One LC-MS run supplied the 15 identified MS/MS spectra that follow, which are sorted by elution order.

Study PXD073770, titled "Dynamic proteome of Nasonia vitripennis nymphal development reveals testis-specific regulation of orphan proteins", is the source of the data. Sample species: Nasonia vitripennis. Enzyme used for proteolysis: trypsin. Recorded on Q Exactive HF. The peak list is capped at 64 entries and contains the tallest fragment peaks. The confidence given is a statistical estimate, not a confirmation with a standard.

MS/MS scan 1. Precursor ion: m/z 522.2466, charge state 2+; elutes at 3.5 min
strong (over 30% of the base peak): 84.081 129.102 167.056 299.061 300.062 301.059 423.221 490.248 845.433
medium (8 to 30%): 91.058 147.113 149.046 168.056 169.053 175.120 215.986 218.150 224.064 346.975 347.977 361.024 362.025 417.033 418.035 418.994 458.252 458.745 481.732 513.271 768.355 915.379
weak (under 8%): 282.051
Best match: KM(ox)SSAM(ox)SAAK, 90%
Molecular formula: C40H74N12O16S2
Monoisotopic mass: 1042.4787 Da
From protein: Malate dehydrogenase (100119291, A0A7M7G6L7)
Organism: Nasonia vitripennis
Measured neutral mass: 1042.479 Da
Ion assignments:
- immonium K-NH3, 84.081
- y1-H2O+, 129.102
- y1+, 147.113
- y2+, 218.150
- precursor-CH4SO++, 490.248
- y8+, 768.355
- y9+, 915.379

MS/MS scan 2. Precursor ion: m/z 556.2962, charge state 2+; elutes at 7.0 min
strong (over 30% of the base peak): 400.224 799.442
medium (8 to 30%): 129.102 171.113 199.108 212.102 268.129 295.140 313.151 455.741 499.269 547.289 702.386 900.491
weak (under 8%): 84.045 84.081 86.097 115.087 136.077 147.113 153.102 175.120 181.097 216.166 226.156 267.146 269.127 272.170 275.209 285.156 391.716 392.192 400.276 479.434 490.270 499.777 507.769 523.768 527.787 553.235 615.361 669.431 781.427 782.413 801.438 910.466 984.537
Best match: GGPTPSSQKPR, 99%
Molecular formula: C46H78N16O16
Monoisotopic mass: 1110.5782 Da
From protein: RRM domain-containing protein (100115497, A0A7M7M6K2)
Organism: Nasonia vitripennis
Measured neutral mass: 1110.578 Da
Ion assignments:
- immonium Q-NH3, 84.045
- immonium K-NH3, 84.081
- internal PT-CO, 171.113
- y1+, 175.120
- internal PT-H2O, 181.097
- internal PT, 199.108
- b3+, 212.102
- internal KP, 226.156
- y2+, 272.170
- a4+, 285.156
- b4-H2O+, 295.140
- b4+, 313.151
- y7-NH3++, 391.716
- b5-H2O+, 392.192
- y7++, 400.224
- y9-H2O++, 490.270
- y9++, 499.269
- y10++, 527.787
- precursor-H2O++, 547.289
- y5+, 615.361
- y6+, 702.386
- y7-H2O+, 781.427
- y7-NH3+, 782.413
- y7+, 799.442
- y8+, 900.491

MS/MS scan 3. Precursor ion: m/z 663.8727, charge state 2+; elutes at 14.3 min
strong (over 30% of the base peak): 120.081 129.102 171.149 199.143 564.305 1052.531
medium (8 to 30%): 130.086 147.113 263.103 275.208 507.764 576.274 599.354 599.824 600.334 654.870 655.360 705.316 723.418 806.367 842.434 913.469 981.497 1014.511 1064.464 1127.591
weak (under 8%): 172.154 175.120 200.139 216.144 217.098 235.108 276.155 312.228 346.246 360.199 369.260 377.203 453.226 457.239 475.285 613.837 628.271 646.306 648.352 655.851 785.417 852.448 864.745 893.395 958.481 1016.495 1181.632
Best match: RVIPAADEEAKK, 95%
Molecular formula: C57H99N17O19
Monoisotopic mass: 1325.7303 Da
From protein: RRM domain-containing protein (100122364, A0A7M7R079)
Organism: Nasonia vitripennis
Measured neutral mass: 1325.731 Da
Ion assignments:
- y1-H2O+, 129.102
- y1-NH3+, 130.086
- y1+, 147.113
- y2+, 275.208
- y3+, 346.246
- b3+, 369.260
- y4+, 475.285
- precursor-H2O++, 654.870
- precursor-NH3++, 655.360
- b7+, 723.418
- b8+, 852.448
- y9+, 958.481
- b9+, 981.497
- b10+, 1052.531
Another precursor seems to contribute: FDGNSTESEQGR, 2+, precursor 663.78. Ions: y1+ 175.120, b2+ 263.103, y3+ 360.199, y5+ 576.274, y6+ 705.316, y7+ 806.367, y8+ 893.395, y10+ 1064.464

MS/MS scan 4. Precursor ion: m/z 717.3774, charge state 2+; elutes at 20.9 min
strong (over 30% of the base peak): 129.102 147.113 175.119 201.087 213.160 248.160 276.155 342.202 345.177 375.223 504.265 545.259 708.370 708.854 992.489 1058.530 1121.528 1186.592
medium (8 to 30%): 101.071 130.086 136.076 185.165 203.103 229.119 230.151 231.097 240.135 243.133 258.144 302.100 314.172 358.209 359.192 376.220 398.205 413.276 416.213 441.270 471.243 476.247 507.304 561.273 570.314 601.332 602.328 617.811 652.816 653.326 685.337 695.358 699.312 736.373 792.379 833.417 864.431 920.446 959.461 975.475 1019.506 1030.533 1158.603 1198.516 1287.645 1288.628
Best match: TETLRPC(cam)TVQTK, 98%
Molecular formula: C59H104N18O21S
Monoisotopic mass: 1432.7344 Da
Measured neutral mass: 1432.740 Da
Ion assignments:
- immonium Q, 101.071
- y1-H2O+, 129.102
- y1-NH3+, 130.086
- y1+, 147.113
- a2+, 203.103
- y2-H2O+, 230.151
- b2+, 231.097
- y2+, 248.160
- y3-H2O+, 358.209
- y3-NH3+, 359.192
- y3+, 376.220
- b5+, 601.332
- y10++, 602.328
- precursor-H2O++, 708.370
- precursor-NH3++, 708.854
- y6+, 736.373
- y7+, 833.417
- b8+, 959.461
- a9+, 1030.533
- b9+, 1058.530
- b10+, 1186.592
- b11+, 1287.645

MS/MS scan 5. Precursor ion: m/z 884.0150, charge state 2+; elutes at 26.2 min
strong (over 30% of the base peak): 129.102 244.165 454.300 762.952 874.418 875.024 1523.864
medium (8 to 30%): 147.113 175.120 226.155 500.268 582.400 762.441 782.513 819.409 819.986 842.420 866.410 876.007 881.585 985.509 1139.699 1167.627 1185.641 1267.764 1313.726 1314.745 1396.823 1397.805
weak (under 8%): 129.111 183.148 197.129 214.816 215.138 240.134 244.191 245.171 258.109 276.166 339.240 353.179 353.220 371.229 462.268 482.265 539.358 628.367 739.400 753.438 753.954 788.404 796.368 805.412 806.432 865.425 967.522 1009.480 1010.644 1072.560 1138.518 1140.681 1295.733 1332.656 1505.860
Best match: EIKEKEEVSLKPIPK, 99%
Molecular formula: C80H139N19O25
Monoisotopic mass: 1766.0190 Da
Measured neutral mass: 1766.015 Da
Ion assignments:
- y1-H2O+, 129.102
- y1+, 147.113
- a2+, 215.138
- y2-H2O+, 226.155
- y2+, 244.165
- y3-H2O+, 339.240
- b3-H2O+, 353.220
- b3+, 371.229
- y4+, 454.300
- b4-H2O+, 482.265
- b4+, 500.268
- y5+, 582.400
- b5+, 628.367
- b6-H2O+, 739.400
- b13-H2O++, 753.438
- y13-H2O++, 753.954
- b13++, 762.441
- y13++, 762.952
- y7+, 782.513
- precursor-H2O++, 875.024
- y8+, 881.585
- b8-H2O+, 967.522
- b8+, 985.509
- y9+, 1010.644
- b9+, 1072.560
- b10-H2O+, 1167.627
- b10+, 1185.641
- y11+, 1267.764
- b11-H2O+, 1295.733
- b11+, 1313.726
- y12+, 1396.823
- b13-H2O+, 1505.860
- b13+, 1523.864

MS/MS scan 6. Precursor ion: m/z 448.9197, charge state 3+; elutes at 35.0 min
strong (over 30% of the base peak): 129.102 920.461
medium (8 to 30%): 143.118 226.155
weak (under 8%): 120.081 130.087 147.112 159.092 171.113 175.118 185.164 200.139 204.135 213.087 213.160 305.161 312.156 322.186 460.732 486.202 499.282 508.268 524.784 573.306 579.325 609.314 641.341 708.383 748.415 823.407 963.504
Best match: AKPKPDVTWFR, 99%
Molecular formula: C64H97N17O15
Monoisotopic mass: 1343.7350 Da
Measured neutral mass: 1343.737 Da
Ion assignments:
- immonium F, 120.081
- immonium W, 159.092
- y1+, 175.118
- b2+, 200.139
- y4++, 305.161
- internal PDV, 312.156
- y2+, 322.186
- y7++, 460.732
- y3+, 508.268
- y8++, 524.784
- y9++, 573.306
- y4+, 609.314
- y5+, 708.383
- y6+, 823.407
- y7+, 920.461

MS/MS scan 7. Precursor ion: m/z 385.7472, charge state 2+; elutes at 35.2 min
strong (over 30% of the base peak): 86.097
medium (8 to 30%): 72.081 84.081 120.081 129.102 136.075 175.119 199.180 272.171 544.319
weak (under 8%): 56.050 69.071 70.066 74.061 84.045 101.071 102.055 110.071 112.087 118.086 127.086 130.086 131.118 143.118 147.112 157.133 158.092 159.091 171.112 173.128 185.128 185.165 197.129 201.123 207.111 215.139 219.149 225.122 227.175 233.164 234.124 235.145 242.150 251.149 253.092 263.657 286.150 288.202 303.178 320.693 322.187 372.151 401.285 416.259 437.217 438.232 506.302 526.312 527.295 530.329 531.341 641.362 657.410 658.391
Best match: LLLQGAR, 85%
Molecular formula: C34H63N11O9
Monoisotopic mass: 769.4810 Da
From protein: Uncharacterized protein (A0A7M7LS53)
Organism: Nasonia vitripennis
Measured neutral mass: 769.480 Da
Ion assignments:
- immonium Q-NH3, 84.045
- immonium L/I, 86.097
- immonium Q, 101.071
- immonium R-NH3, 112.087
- y1-NH3+, 158.092
- y1+, 175.119
- a2+, 199.180
- b2+, 227.175
- y3-NH3+, 286.150
- y3+, 303.178
- y6-NH3++, 320.693
- y5-NH3+, 527.295
- y5+, 544.319
- y6+, 657.410

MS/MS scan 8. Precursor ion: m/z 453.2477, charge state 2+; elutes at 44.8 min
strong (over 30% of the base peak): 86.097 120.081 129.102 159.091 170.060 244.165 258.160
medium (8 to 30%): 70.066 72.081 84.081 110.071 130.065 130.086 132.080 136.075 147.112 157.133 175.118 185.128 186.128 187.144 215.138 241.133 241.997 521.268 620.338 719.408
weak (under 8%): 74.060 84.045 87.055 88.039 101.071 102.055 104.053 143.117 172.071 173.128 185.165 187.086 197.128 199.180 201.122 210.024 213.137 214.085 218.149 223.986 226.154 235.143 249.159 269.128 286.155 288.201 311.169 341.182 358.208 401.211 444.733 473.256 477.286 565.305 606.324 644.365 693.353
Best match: WVVYNPK, 99%
Molecular formula: C45H64N10O10
Monoisotopic mass: 904.4807 Da
From protein: NADH dehydrogenase [ubiquinone] 1 alpha subcomplex subunit 12 (100116389, A0A7M6UM67)
Organism: Nasonia vitripennis
Measured neutral mass: 904.481 Da
Ion assignments:
- immonium P, 70.066
- immonium V, 72.081
- immonium K-NH3, 84.081
- immonium N, 87.055
- y1-H2O+, 129.102
- y1-NH3+, 130.086
- immonium Y, 136.075
- y1+, 147.112
- immonium W, 159.091
- y2-H2O+, 226.154
- y2+, 244.165
- a2+, 258.160
- b2+, 286.155
- y3-NH3+, 341.182
- y3+, 358.208
- precursor-NH3++, 444.733
- y4+, 521.268
- y5+, 620.338
- y6+, 719.408

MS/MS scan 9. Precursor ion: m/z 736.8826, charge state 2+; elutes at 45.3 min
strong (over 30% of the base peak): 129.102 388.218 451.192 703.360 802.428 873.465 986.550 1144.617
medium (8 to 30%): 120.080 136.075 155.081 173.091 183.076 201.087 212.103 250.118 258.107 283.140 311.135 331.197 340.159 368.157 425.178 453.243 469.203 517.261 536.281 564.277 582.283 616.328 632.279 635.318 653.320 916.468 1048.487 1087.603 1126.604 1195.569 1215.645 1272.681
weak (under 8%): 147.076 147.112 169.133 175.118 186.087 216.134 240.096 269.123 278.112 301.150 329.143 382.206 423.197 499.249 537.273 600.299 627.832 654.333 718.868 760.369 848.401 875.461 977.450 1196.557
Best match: EAGAGTLAVSVEGPSK, 99%
Molecular formula: C62H105N17O24
Monoisotopic mass: 1471.7518 Da
Measured neutral mass: 1471.751 Da
Ion assignments:
- y1-H2O+, 129.102
- y1+, 147.112
- internal GP, 155.081
- a2+, 173.091
- b2-H2O+, 183.076
- internal GAG, 186.087
- b2+, 201.087
- y2-H2O+, 216.134
- b3-H2O+, 240.096
- b3+, 258.107
- a4+, 301.150
- b4-H2O+, 311.135
- b4+, 329.143
- y3+, 331.197
- b5-H2O+, 368.157
- y4+, 388.218
- b6-H2O+, 469.203
- y5-H2O+, 499.249
- y5+, 517.261
- b7-H2O+, 582.283
- b7+, 600.299
- y6+, 616.328
- y14-H2O++, 627.832
- b8-H2O+, 653.320
- y7+, 703.360
- y8+, 802.428
- y9+, 873.465
- y10+, 986.550
- y11+, 1087.603
- y12-H2O+, 1126.604
- y12+, 1144.617
- y13+, 1215.645
- y14+, 1272.681

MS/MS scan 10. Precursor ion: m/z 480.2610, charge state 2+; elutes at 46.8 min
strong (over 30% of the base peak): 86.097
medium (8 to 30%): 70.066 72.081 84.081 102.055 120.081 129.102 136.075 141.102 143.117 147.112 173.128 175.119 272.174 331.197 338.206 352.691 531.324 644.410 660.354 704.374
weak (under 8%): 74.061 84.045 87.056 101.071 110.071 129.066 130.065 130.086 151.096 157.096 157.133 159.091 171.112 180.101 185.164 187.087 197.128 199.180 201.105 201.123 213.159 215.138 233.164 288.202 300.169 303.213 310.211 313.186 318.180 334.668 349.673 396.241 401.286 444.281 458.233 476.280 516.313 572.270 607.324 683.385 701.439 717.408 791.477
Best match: LWSEIPSK, 90%
Molecular formula: C45H70N10O13
Monoisotopic mass: 958.5124 Da
Measured neutral mass: 958.507 Da
Ion assignments:
- immonium P, 70.066
- immonium E-H2O, 84.045
- immonium K-NH3, 84.081
- immonium L/I, 86.097
- immonium E, 102.055
- y1-H2O+, 129.102
- y1-NH3+, 130.086
- y1+, 147.112
- immonium W, 159.091
- a2+, 272.174
- b2+, 300.169
- y3-H2O+, 313.186
- y3+, 331.197
- y4+, 444.281
- y6+, 660.354

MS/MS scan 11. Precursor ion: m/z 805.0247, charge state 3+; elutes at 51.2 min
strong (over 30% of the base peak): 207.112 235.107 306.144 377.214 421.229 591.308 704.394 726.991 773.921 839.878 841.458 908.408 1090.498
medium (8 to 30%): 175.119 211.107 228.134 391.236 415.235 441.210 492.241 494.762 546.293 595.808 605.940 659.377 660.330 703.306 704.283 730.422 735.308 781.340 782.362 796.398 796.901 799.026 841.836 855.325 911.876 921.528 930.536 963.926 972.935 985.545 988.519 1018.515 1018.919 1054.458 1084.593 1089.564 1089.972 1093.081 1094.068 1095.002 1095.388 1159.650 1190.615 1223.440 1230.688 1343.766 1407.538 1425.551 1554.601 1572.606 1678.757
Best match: AYAYEHDEDETTFHLVDTTR, 99%
Molecular formula: C105H149N27O39
Monoisotopic mass: 2412.0506 Da
Measured neutral mass: 2412.052 Da
Ion assignments:
- y1+, 175.119
- a2+, 207.112
- b2+, 235.107
- b3+, 306.144
- y3+, 377.214
- y7++, 421.229
- y4+, 492.241
- y8++, 494.762
- y5+, 591.308
- y10++, 595.808
- y11++, 660.330
- y17+++, 703.306
- y6+, 704.394
- y18+++, 726.991
- b6+, 735.308
- y19+++, 781.340
- y13++, 782.362
- precursor-H2O+++, 799.026
- y14++, 839.878
- y7+, 841.458
- b14++, 855.325
- y15++, 908.408
- b15++, 911.876
- y16-H2O++, 963.926
- y16++, 972.935
- y8+, 988.519
- b17++, 1018.919
- y17++, 1054.458
- y9+, 1089.564
- y18++, 1089.972
- y10+, 1190.615
- b10+, 1223.440
- b12-H2O+, 1407.538
- b12+, 1425.551
- b13-H2O+, 1554.601
- b13+, 1572.606
- y14+, 1678.757

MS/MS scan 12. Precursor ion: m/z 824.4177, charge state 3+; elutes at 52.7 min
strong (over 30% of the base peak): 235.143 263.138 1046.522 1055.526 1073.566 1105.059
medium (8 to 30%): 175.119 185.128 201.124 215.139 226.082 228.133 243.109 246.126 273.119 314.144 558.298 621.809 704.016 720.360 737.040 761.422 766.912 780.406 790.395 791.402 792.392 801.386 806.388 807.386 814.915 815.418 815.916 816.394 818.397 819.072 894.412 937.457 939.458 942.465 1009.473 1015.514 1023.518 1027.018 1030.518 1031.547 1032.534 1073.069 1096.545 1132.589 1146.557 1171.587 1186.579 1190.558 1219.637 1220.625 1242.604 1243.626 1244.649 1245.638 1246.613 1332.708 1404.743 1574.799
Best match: VYVGGLNESIKKEDLQM(ox)QFEK, 90%
Molecular formula: C109H175N27O36S
Monoisotopic mass: 2470.2414 Da
From protein: RRM domain-containing protein (A0A7M7Q5Y7)
Organism: Nasonia vitripennis
Measured neutral mass: 2470.231 Da
Ion assignments:
- internal GGL, 228.133
- a2+, 235.143
- b2+, 263.138
- y18+++, 704.016
- y11++, 720.360
- y19+++, 737.040
- y7+, 939.458
- b10-NH3+, 1015.514
- y17++, 1027.018
- b10+, 1032.534
- y18-H2O++, 1046.522
- y18++, 1055.526
- y19-NH3++, 1096.545
- y19++, 1105.059

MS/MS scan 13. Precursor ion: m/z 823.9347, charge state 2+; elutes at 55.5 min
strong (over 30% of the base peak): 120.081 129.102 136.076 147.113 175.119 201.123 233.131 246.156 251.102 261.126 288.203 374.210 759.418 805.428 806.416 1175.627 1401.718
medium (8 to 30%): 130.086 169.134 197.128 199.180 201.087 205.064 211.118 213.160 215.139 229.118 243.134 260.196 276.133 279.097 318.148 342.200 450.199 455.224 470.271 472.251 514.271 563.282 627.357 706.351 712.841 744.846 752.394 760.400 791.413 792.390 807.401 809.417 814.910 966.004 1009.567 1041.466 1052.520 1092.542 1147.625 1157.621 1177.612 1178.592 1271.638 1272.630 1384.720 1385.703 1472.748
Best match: ARLEC(cam)LVVAYPEAR, 90%
Molecular formula: C72H119N21O21S
Monoisotopic mass: 1645.8610 Da
Measured neutral mass: 1645.855 Da
Ion assignments:
- immonium Y, 136.076
- y1+, 175.119
- b2-NH3+, 211.118
- y2+, 246.156
- y4-NH3+, 455.224
- b4+, 470.271
- y4+, 472.251
- y6+, 706.351
- a10+, 1147.625
- b10-H2O+, 1157.621
- b10+, 1175.627
- y10+, 1177.612
- b12+, 1401.718
- b13+, 1472.748

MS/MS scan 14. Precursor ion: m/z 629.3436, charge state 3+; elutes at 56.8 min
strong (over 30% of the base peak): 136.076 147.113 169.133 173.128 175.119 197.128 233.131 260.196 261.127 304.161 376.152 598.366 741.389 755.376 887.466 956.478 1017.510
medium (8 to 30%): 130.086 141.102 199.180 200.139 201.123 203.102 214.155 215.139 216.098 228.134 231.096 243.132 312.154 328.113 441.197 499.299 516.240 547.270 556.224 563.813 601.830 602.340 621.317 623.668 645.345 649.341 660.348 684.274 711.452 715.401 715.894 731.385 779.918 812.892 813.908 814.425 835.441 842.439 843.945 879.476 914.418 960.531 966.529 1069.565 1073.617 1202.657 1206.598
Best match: QLQNLYGDDKIVLNPR, 90%
Molecular formula: C83H136N24O26
Monoisotopic mass: 1885.0058 Da
From protein: Dolichol-phosphate mannosyltransferase subunit 1 (100118276, A0A7M7G1W2)
Organism: Nasonia vitripennis
Measured neutral mass: 1885.009 Da
Ion assignments:
- immonium Y, 136.076
- y1+, 175.119
- a2+, 214.155
- y4+, 499.299
- y10++, 563.813
- y5+, 598.366
- precursor-NH3+++, 623.668
- y11++, 645.345
- y6+, 711.452
- y14-NH3++, 814.425
- y15++, 879.476
Another precursor seems to contribute: M(ox)LDPDDLINTPKPDER, 3+, precursor 628.97. Ions: b2+ 261.127, y2+ 304.161, b3+ 376.152, y4+ 516.240, y6+ 741.389, y7+ 842.439, y8+ 956.478, y9+ 1069.565

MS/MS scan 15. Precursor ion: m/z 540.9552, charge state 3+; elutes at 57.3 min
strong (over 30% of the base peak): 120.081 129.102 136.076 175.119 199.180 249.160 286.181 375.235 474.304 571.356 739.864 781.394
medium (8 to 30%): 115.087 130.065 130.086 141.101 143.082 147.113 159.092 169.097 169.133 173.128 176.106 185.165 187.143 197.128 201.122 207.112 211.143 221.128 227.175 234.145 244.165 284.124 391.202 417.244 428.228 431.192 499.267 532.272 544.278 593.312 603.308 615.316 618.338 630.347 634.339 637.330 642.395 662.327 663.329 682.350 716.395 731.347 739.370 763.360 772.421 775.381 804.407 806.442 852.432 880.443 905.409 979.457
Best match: FTLHYTTDAPVSIR, 90%
Molecular formula: C74H113N19O22
Monoisotopic mass: 1619.8308 Da
From protein: Heat shock protein 75 kDa, mitochondrial (A0A7M7Q761)
Organism: Nasonia vitripennis
Measured neutral mass: 1619.844 Da
Ion assignments:
- immonium F, 120.081
- immonium Y, 136.076
- y1+, 175.119
- a2+, 221.128
- internal DAP, 284.124
- y5++, 286.181
- y3+, 375.235
- y4+, 474.304
- b4+, 499.267
- y5+, 571.356
- a5+, 634.339
- y6+, 642.395
- b5+, 662.327
- b8+, 979.457